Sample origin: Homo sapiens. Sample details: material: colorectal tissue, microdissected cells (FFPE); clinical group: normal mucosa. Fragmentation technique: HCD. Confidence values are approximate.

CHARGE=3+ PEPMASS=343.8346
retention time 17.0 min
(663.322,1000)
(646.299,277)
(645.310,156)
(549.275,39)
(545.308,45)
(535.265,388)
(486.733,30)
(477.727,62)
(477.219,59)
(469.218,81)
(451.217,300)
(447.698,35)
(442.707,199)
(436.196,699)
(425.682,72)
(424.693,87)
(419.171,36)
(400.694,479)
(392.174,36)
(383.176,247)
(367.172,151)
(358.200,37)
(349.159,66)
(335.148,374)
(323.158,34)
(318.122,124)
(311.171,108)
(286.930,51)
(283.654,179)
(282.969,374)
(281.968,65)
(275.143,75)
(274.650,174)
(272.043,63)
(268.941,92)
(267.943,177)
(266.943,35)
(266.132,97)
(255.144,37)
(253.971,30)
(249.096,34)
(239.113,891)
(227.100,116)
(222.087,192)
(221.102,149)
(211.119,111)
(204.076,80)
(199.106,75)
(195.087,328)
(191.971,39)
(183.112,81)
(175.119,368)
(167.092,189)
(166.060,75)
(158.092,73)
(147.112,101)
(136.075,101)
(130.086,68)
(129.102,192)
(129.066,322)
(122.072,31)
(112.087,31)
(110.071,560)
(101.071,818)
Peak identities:
mz,ion
175.119,y1 +R
335.148,y2 +C(+57.02)
436.196,y3 +T
535.265,y4 +V
663.322,y5 +Q
400.694,y6^2 +H
451.217,y7^2 +T
486.733,y8^2 +A
129.066,b2 +GA
367.172,b4 +TH
158.092,y1-NH3
318.122,y2-NH3
419.171,y3-NH3
645.310,y5-H2O
646.299,y5-NH3
323.158,y5-H2O^2
442.707,y7-NH3^2
477.727,y8-H2O^2
349.159,b4-H2O
477.219,b5-H2O
239.113,b5-H2O^2
101.071,a2
110.071,H immonium
112.087,R-NH3 immonium
Interpretation: GATHQVTC(+57.02)R [99%]
Elemental formula: C40H68N16O14S
Share of listed intensity explained: 64%
Backbone bonds with an ion: 8 of 8
Protein match: IgGFc-binding protein (FCGBP, Q9Y6R7)
Position in protein: 828-836
Protein's organism: Homo sapiens
Order taken from the database: none